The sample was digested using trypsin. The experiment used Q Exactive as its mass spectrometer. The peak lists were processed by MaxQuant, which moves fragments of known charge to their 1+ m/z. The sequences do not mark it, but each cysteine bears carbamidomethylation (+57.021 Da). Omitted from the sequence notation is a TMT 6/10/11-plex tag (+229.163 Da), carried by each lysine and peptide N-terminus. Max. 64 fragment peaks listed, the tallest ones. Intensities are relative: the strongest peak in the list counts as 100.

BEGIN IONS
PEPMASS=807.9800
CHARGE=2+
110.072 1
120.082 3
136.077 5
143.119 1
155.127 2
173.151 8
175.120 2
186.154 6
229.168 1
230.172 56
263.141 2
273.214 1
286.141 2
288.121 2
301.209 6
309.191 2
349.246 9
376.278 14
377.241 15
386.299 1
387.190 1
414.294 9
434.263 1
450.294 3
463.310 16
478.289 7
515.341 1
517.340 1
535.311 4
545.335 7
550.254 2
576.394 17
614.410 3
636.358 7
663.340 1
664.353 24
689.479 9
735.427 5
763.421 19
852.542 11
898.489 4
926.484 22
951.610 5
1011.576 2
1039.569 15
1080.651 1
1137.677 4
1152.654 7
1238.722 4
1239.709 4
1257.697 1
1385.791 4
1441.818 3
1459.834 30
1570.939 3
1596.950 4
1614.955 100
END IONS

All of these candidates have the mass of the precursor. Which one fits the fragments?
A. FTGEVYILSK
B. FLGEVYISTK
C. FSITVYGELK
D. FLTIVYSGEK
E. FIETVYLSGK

Answer: A

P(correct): 0.99
Peak annotations:
120.082  imm F
136.077  imm Y
230.172  tag ion
263.141  internal VY
286.141  internal GEV
288.121  internal TGE
349.246  a1
376.278  y1
377.241  b1
387.190  internal TGEV
450.294  a2
463.310  y2
478.289  b2
535.311  b3
576.394  y3
636.358  a4
664.353  b4
689.479  y4
735.427  a5
763.421  b5
852.542  y5
898.489  a6
926.484  b6
951.610  y6
1011.576  a7
1039.569  b7
1080.651  y7
1137.677  y8
1152.654  b8
1238.722  y9
1614.955  precursor